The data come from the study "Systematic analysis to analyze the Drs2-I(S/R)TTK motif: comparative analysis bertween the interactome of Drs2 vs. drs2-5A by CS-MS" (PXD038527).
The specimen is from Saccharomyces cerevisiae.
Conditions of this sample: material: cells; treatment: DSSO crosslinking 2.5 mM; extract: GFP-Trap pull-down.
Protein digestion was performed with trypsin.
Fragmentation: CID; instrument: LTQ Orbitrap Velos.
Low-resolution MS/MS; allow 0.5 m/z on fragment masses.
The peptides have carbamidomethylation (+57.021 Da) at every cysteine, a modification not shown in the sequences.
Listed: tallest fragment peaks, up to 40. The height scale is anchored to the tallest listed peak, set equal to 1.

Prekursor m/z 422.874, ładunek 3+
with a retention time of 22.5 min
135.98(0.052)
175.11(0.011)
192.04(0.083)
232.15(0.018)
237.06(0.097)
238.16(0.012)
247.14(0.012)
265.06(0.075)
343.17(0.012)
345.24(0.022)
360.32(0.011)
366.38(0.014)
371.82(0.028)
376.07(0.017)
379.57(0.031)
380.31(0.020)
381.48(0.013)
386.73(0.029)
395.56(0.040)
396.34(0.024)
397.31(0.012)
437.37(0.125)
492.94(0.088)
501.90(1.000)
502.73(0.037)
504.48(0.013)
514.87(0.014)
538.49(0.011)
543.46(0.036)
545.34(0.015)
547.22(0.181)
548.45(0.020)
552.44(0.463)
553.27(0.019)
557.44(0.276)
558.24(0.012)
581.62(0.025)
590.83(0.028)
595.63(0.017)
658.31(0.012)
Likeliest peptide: YTEDREQIGR, high
Modified residues: none
Elemental formula: C52H83N17O20
Calculated monoisotopic mass: 1265.6000 Da
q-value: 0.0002
From protein: L-threo-3-hydroxyaspartate ammonia-lyase (SRY1, P36007)
Protein positions: 125-134
Neutral mass: 1265.600 Da
Matched peaks: 237.06 a2 or y4 2+, 265.06 b2, 345.24 y3, 437.37 y7 2+, 492.94 y8-H2O 2+, 501.90 y8 2+, 543.46 y9-H2O 2+, 547.22 b9 2+, 552.44 y9 2+